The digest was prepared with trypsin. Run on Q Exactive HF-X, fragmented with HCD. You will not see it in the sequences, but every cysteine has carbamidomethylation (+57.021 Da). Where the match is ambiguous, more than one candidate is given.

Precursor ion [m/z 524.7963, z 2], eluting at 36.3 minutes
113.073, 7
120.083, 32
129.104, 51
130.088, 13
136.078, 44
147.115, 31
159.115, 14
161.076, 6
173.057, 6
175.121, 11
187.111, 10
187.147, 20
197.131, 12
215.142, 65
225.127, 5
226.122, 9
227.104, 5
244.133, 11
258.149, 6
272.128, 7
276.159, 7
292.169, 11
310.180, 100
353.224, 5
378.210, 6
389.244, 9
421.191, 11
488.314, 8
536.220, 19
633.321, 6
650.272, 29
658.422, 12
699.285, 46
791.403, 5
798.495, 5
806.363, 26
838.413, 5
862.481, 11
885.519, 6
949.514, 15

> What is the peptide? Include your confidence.
VSGM[Oxidation]GIVIEK
Confidence: 99%

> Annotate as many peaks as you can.
129.104  y1-H2O
130.088  y1-NH3
147.115  y1
159.115  a2
187.111  b2
226.122  b3-H2O
244.133  b3
258.149  y2-H2O
276.159  y2
389.244  y3
488.314  y4
658.422  y6
862.481  y8
885.519  y9-CH4SO
949.514  y9

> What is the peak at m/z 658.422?
That peak, m/z 658.422, is y6: the last 6 residues (GIVIEK), charge 1+.